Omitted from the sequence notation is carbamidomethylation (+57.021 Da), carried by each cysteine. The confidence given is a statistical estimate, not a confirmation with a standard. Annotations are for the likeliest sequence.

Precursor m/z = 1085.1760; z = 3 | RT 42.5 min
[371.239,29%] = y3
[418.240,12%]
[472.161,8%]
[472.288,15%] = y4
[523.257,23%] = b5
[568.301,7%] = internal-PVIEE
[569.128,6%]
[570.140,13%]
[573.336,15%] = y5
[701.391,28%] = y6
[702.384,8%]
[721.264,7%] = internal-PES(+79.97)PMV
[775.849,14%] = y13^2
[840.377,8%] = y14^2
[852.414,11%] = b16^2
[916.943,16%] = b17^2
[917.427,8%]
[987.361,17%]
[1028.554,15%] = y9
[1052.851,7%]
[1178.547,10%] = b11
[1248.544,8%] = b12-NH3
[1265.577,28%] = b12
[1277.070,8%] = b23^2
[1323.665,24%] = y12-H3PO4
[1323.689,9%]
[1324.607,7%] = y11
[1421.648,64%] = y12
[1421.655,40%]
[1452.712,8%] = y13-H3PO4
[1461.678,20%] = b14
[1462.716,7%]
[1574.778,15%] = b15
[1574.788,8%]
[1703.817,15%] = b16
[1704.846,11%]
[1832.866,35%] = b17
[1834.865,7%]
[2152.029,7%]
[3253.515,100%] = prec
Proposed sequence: HTGQVPVEDNTSPVIEEPES(+79.97)PMVQTTPVR
Estimated probability: 0.90
Other contenders: n/a
PTMs: phosphorylation on S20; Formula: C135H218N37O52PS; Error: +1.6 ppm; Intensity explained: 76%; Cleavages seen: 13 of 28; Precursor neutral mass: 3252.506 Da

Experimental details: The study looks for phosphoproteins that act downstream of SnRK2 protein kinases in abscisic acid (ABA) signalling in the moss Physcomitrella patens. Phosphoproteomes of a SnRK2 quadruple knockout mutant were measured by label-free LC-MS/MS, presumably alongside wild type. Recorded for this sample: organism: Physcomitrella patens. Protease for the digest: trypsin. The instrument in this experiment was TripleTOF 5600.